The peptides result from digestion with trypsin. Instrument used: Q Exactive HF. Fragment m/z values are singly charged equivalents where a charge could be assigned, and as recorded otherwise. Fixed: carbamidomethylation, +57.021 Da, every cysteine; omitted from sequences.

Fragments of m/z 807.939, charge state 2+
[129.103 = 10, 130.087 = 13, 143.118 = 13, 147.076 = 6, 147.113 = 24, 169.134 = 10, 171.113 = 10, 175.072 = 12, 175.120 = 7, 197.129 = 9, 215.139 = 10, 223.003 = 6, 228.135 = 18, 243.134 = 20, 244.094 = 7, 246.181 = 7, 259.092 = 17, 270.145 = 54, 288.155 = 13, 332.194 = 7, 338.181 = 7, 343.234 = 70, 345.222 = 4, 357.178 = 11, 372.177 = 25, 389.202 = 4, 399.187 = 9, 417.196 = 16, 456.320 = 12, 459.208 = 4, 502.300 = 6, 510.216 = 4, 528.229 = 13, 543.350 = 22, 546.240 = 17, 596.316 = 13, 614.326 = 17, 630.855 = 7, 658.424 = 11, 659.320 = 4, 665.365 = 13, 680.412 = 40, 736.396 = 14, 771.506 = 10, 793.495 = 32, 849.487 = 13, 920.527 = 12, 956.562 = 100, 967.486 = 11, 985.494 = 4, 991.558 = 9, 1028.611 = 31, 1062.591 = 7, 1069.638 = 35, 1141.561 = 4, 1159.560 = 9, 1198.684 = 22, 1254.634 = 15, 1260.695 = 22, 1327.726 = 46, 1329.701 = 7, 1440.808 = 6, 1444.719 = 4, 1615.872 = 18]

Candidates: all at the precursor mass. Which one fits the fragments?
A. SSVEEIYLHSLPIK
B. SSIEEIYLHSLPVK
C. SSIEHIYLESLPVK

B, that is, SSIEEIYLHSLPVK.

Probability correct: 0.99
Peak annotations:
129.103 → y1-18
130.087 → y1-17
147.076 → a2
147.113 → y1
169.134 → internal-PV-28
175.072 → b2
197.129 → internal-PV
215.139 → internal-IE-28
243.134 → internal-IE
246.181 → y2
259.092 → internal-EE
270.145 → b3-18
288.155 → b3
338.181 → internal-LHS
343.234 → y3
372.177 → internal-IEE
389.202 → a4
399.187 → b4-18
417.196 → b4
456.320 → y4
459.208 → internal-SIEE
528.229 → b5-18
543.350 → y5
546.240 → b5
659.320 → b6
680.412 → y6
793.495 → y7
956.562 → y8
1069.638 → y9
1141.561 → b10-18
1159.560 → b10
1198.684 → y10
1254.634 → b11-18
1327.726 → y11
1440.808 → y12